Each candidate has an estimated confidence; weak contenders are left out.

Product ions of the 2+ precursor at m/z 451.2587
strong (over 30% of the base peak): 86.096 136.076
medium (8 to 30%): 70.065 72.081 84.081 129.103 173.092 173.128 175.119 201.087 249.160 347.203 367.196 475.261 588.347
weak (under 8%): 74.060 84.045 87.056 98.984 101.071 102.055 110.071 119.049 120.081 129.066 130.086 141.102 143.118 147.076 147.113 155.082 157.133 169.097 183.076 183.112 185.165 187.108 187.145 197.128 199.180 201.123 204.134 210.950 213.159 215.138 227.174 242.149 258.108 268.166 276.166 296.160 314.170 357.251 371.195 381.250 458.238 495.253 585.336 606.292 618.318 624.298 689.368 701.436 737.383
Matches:
- EALIQATR | confident
Mods: none
Elemental formula: C38H68N12O13
Theoretical neutral mass: 900.5029 Da
Error: -0.0 ppm
Bond coverage: 6 of 7
Observed mass: 900.503 Da
Order taken from the database: E1-A2
Interpreted peaks:
y(1): 175.119
y(2): 276.166
y(3): 347.203
y(4): 475.261
y(5): 588.347
y(6): 701.436
b(2): 201.087
b(3): 314.170
y(4)-NH3: 458.238
b(2)-H2O: 183.076
b(3)-H2O: 296.160
a(1): 102.055
a(2): 173.092
internal LI-CO: 199.180
internal LI: 227.174
internal IQ: 242.149
immonium T: 74.060
immonium E-H2O: 84.045
immonium L/I: 86.096
immonium Q: 101.071

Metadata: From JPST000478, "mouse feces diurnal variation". Organism: Mus musculus. The sample: material: feces. The peptides come from proteins digested with trypsin. Data acquired on Q Exactive.